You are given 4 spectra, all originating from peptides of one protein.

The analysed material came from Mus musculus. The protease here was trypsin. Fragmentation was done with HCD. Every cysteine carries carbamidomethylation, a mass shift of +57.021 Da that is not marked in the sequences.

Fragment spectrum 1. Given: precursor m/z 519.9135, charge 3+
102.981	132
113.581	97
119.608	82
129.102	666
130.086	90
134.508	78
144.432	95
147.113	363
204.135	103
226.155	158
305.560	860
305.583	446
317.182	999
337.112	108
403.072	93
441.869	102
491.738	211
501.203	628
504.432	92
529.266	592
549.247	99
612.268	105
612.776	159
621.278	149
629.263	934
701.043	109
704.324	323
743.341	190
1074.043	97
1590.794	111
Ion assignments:
147.113: y1
204.135: y2
317.182: y3
704.324: y8
529.266: y12++
501.203: b5
629.263: b7
491.738: b11++
549.247: b12++
621.278: b14++
129.102: y1-H2O
130.086: y1-NH3
612.268: b14-H2O++
226.155: int. PK
612.776: b14-H2O++ 13C
ID: GDRGDAGPKGADGSP[Oxidation]GK - high

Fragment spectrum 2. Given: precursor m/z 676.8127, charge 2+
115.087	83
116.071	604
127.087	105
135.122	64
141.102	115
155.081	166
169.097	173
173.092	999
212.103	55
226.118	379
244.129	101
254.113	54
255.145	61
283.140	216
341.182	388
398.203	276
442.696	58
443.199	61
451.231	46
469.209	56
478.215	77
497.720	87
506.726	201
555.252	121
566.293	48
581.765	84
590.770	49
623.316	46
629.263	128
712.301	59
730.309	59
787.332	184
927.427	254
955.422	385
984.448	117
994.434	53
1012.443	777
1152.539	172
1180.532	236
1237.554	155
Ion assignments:
116.071: y1
173.092: y2
244.129: y3
341.182: y4
398.203: y5
566.293: y7
623.316: y8
443.199: b4
629.263: b6
730.309: b7
787.332: b8
442.696: b9++
955.422: b10
478.215: b10++
1012.443: b11
506.726: b11++
555.252: b12++
1180.532: b13
590.770: b13++
1237.554: b14
155.081: y2-H2O
226.118: y3-H2O
712.301: b7-H2O
469.209: b10-H2O++
994.434: b11-H2O
497.720: b11-H2O++
581.765: b13-H2O++
927.427: a10
984.448: a11
1152.539: a13
141.102: int. PA-CO
169.097: int. PA
283.140: int. GPAG
451.231: int. PAGPAG
ID: NGDRGETGPAGPAGP - very high

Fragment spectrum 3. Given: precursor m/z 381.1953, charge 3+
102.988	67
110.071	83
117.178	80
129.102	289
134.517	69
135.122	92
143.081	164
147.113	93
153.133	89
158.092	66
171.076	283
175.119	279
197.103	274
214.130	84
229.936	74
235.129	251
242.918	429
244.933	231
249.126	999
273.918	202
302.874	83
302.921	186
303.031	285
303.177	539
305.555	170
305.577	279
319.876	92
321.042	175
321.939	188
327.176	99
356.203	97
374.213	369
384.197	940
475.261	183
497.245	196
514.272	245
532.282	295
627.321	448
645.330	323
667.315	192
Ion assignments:
175.119: y1
303.177: y3
374.213: y4
475.261: y5
532.282: y6
645.330: y7
214.130: b2
327.176: b3
384.197: b4
497.245: b5
249.126: b5++
667.315: b7
158.092: y1-NH3
356.203: y4-H2O
514.272: y6-H2O
627.321: y7-H2O
197.103: b2-NH3
143.081: int. P[Oxidation]G-CO
171.076: int. P[Oxidation]G
ID: GRP[Oxidation]GP[Oxidation]P[Oxidation]GTAGAR - high

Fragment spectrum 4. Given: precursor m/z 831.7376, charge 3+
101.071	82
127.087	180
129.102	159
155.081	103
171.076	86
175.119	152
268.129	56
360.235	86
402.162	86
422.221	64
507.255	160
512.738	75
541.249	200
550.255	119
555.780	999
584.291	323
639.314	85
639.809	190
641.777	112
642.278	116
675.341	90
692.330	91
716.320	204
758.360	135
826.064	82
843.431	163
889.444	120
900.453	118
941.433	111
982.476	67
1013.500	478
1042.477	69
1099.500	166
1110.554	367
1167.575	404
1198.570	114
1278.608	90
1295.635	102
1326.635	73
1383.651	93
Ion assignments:
175.119: y1
360.235: y3
675.341: y6
843.431: y8
422.221: y8++
900.453: y9
1013.500: y10
507.255: y10++
1110.554: y11
555.780: y11++
1167.575: y12
584.291: y12++
1295.635: y13
889.444: y19++
982.476: y21++
402.162: b5
716.320: b8
941.433: b11
1042.477: b12
1099.500: b13
550.255: b13++
1198.570: b14
1326.635: b15
1383.651: b16
692.330: b16++
1278.608: y13-NH3
639.314: y13-H2O++
639.809: y13-NH3++
512.738: b12-H2O++
541.249: b13-H2O++
826.064: precursor-NH3+++
127.087: int. PG-CO
155.081: int. PG
171.076: int. P[Oxidation]G
268.129: int. GPP[Oxidation]
101.071: imm Q
ID: GDTGAKGEPGATGVQGPP[Oxidation]GPAGEEGKR - high

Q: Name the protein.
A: Collagen alpha-1(I) chain (Col1a1, P11087).

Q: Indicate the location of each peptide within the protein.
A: GRPGPPGTAGAR (300-311), GDTGAKGEPGATGVQGPPGPAGEEGKR (432-458), GDRGDAGPKGADGSPGK (732-748), NGDRGETGPAGPAGP (1052-1066).

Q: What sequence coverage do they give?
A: 5% (71 of 1453 residues).